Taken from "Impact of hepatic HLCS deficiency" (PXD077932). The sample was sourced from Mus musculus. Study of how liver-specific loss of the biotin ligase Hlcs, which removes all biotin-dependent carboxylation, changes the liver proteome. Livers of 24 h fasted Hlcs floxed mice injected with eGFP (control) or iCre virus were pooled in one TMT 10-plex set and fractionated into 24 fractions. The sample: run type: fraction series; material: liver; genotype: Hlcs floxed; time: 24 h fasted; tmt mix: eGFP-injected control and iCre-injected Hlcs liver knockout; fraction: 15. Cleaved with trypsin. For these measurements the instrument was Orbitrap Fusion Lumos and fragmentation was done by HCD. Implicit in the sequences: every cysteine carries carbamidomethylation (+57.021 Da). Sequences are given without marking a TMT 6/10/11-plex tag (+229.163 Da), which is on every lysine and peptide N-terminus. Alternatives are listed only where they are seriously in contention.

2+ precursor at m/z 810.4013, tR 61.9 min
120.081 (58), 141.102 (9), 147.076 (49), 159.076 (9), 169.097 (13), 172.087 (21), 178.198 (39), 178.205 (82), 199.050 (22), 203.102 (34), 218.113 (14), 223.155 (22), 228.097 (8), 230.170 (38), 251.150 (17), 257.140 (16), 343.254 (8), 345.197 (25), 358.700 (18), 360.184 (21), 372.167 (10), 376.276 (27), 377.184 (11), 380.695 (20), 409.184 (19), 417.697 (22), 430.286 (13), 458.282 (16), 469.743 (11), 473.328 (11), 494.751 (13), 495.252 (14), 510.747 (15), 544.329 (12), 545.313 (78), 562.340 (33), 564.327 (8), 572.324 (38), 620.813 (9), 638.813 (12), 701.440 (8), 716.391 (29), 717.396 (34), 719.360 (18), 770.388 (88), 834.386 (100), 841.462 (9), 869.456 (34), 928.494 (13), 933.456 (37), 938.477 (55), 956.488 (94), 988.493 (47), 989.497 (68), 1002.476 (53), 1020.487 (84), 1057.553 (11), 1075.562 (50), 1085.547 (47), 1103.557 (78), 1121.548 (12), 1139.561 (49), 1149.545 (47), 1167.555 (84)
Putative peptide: DLNM[Oxidation]DVSFHLPS (0.99)
PTMs: oxidation on M4 | Calculated monoisotopic mass: 1618.7864 Da | Mass error: +1.0 ppm | Share of listed intensity explained: 49% | Bonds covered: 9 of 11 | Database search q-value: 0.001 | From protein: Complement C3 (C3, P01027) | Residues: 1291-1302 | Protein's organism: Mus musculus | Measured neutral mass: 1618.788 Da | Cleavage: one end was not made by the enzyme
Peak assignments: 834.386 b5 | 956.488 b7-CH4SO | 770.388 b5-CH4SO | 1020.487 b7 | 1167.555 b8 | 1103.557 b8-CH4SO | 120.081 F immonium | 1002.476 b7-H2O | 1139.561 a8 | 1149.545 b8-H2O | 230.170 whole tag | 572.324 b3 | 933.456 b6 | 869.456 b6-CH4SO | 203.102 y2 | 345.197 b1 | 719.360 b4 | 458.282 b2 | 430.286 a2 | 544.329 a3 | 372.167 internal-SFH